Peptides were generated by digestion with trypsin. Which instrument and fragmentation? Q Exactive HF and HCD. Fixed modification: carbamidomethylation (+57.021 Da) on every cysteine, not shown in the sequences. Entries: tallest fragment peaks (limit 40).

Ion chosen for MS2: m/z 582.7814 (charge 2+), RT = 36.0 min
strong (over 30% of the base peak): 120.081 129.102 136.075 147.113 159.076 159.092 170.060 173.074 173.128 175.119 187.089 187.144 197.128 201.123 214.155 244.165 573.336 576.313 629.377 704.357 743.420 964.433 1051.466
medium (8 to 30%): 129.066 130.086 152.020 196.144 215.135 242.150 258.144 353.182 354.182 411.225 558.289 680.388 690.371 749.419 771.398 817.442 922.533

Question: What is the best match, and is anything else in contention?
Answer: LSGSFDFYTK (confidence 0.99)

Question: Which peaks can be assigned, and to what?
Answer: imm F = 120.08 | y1-H2O = 129.10 | y1-NH3 = 130.09 | imm Y = 136.08 | y1 = 147.11 | a2 = 173.13 | b2 = 201.12 | b3 = 258.14 | y3 = 411.23 | y4 = 558.29 | y8 = 964.43 | y9 = 1051.47